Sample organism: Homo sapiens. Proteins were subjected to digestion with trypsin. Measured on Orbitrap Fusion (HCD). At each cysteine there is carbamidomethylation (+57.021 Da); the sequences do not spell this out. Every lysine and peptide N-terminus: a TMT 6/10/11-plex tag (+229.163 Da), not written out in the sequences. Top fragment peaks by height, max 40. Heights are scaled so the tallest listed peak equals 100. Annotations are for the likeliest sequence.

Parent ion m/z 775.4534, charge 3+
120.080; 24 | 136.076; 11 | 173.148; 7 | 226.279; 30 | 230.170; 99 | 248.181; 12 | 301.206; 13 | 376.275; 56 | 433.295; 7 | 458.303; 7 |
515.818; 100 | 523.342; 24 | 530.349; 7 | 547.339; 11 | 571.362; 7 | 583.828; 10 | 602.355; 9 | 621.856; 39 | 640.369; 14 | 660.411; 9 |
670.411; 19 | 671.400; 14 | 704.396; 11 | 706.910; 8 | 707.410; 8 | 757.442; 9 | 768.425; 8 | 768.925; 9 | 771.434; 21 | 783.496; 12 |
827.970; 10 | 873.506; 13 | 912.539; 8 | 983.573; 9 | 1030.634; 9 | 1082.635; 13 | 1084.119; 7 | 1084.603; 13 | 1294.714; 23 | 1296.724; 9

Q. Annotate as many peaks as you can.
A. imm(F) (120.080) | whole tag (230.170) | b1 (301.206) | y1 (376.275) | b5++ (458.303) | b6++ (515.818) | y2 (523.342) | b8++ (621.856) | y3 (670.411) | b10++ (706.910) | b10++ isotope (707.410) | b11++ (771.434) | y4 (783.496) | b12++ (827.970) | y5 (912.539) | y6 (983.573) | b6 (1030.634) | y7 (1082.635) | y9 (1294.714)

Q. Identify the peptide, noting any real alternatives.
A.
1. AGSLKDPDVAELFFK [99%]